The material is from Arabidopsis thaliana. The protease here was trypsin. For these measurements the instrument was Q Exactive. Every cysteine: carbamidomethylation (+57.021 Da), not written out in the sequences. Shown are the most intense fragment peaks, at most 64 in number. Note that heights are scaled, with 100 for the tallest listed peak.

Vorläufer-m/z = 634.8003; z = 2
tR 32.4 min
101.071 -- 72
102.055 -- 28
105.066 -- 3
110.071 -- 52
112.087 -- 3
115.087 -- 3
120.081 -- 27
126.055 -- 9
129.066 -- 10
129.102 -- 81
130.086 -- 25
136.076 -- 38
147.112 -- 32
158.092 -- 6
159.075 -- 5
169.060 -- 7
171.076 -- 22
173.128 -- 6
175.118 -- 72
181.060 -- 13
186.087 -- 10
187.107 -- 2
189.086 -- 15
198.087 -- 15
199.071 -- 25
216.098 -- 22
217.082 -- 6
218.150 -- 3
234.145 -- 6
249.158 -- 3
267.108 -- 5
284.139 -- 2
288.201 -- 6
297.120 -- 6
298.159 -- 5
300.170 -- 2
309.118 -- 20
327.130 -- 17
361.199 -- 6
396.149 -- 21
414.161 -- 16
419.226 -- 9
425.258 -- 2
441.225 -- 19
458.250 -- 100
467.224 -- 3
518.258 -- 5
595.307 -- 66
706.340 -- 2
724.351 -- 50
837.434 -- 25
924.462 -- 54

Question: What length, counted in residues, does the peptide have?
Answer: Residues: 10.

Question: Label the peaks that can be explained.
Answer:
175.118 → y1 +R
361.199 → y2 +W
458.250 → y3 +P
595.307 → y4 +H
724.351 → y5 +E
837.434 → y6 +I
419.226 → y6²⁺
924.462 → y7 +S
217.082 → b2 +ES
158.092 → y1-NH3
441.225 → y3-NH3
706.340 → y5-H2O
518.258 → y8-NH3²⁺
199.071 → b2-H2O
327.130 → b3-H2O
414.161 → b4-H2O
102.055 → a1
189.086 → a2
198.087 → internal-SQ-H2O
216.098 → internal-SQ
267.108 → internal-EH
284.139 → internal-PW
467.224 → internal-SIEH
101.071 → immonium Q
110.071 → immonium H
112.087 → immonium R-NH3

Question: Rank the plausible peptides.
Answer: ESQSIEHPWR (90%)

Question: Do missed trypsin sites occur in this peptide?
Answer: None were missed.

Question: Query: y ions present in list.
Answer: y1, y2, y3, y4, y5, y6 and y7.